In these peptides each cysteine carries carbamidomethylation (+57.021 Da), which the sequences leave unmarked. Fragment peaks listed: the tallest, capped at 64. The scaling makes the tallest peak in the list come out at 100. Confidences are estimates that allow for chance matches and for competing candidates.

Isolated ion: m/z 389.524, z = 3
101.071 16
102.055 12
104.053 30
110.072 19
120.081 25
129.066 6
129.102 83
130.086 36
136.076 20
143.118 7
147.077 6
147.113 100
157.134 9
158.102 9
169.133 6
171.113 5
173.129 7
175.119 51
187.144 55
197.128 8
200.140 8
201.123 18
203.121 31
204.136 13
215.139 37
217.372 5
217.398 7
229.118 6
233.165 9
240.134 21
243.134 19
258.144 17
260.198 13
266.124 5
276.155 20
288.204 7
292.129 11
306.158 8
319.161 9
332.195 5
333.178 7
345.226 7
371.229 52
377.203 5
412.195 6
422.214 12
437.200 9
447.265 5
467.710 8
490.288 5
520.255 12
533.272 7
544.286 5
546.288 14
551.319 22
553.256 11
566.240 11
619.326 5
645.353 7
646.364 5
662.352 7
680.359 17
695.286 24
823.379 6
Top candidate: TLEKEEMMR - very high, 99%
Molecular formula: C47H83N13O17S2
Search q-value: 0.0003
Protein: Disheveled-associated activator of morphogenesis 2 (DAAM2, Q86T65)
Species: Homo sapiens
Neutral mass: 1165.550 Da
Order not fixed by the main ion series: T1-L2
Fragment ions: 102.055 (E immonium), 104.053 (M immonium), 175.119 (y1), 187.144 (a2), 197.128 (b2-H2O), 215.139 (b2), 306.158 (y2), 371.229 (internal LEK), 412.195 (y6++), 437.200 (y3), 467.710 (y7-H2O++), 566.240 (y4), 695.286 (y5), 823.379 (y6)

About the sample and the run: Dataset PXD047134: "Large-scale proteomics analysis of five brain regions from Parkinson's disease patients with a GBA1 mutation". Sample from Homo sapiens. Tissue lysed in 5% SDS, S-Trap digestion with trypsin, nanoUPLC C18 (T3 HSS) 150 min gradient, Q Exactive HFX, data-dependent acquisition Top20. Digestion: trypsin. The technique used to fragment the peptides was HCD.